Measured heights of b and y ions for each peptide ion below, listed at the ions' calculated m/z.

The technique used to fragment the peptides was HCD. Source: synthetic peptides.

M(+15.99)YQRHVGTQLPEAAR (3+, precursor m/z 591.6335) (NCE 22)
175.12[22] [y1]
272.15[111] [y5^2+]
317.19[67] [y3]
328.69[22] [y6^2+]
366.67[111] [b5^2+]
416.20[377] [b6^2+]
444.71[111] [b7^2+]
495.23[155] [b8^2+]
521.29[133] [y10^2+]
543.29[910] [y5]
559.26[533] [b9^2+]
589.82[22] [y11^2+]
615.81[999] [b10^2+]
656.37[155] [y6]
667.87[44] [y12^2+]
728.85[67] [b12^2+]
731.90[67] [y13^2+]
732.32[155] [b5]
784.43[67] [y7]
799.89[44] [b14^2+]
813.43[44] [y14^2+]
885.48[44] [y8]
942.50[200] [y9]
1230.60[22] [b10]

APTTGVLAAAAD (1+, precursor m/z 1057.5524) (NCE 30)
169.10[150] [b2]
527.28[919] [b6]
640.37[999] [b7]
711.40[959] [b8]
782.44[759] [b9]
853.48[420] [b10]
924.51[180] [b11]

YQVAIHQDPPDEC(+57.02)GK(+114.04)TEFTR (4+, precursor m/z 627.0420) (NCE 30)
175.12[60] [y1]
276.17[60] [y2]
292.13[450] [b2]
327.17[10] [y5^2+]
356.69[20] [b6^2+]
391.20[50] [b3]
423.24[110] [y3]
448.24[50] [y6^2+]
462.23[20] [b4]
476.75[60] [y7^2+]
478.24[50] [b8^2+]
517.57[20] [y12^3+]
526.76[20] [b9^2+]
552.28[150] [y4]
556.76[110] [y8^2+]
621.28[60] [y9^2+]
632.80[10] [b11^2+]
644.28[100] [y15^3+]
653.33[470] [y5]
681.98[20] [y16^3+]
697.32[20] [b12^2+]
705.66[110] [y17^3+]
712.38[20] [b6]
727.32[160] [y11^2+]
738.68[340] [y18^3+]
775.85[999] [y12^2+]
777.34[80] [b13^2+]
781.37[60] [y19^3+]
833.36[40] [y13^2+]
895.46[70] [y6]
952.48[170] [y7]
955.46[60] [b8]
965.92[40] [y15^2+]
1022.46[10] [y16^2+]
1057.98[20] [y17^2+]
1112.52[60] [y8]
1241.56[20] [y9]
1356.58[30] [y10]
1453.64[20] [y11]
1550.69[10] [y12]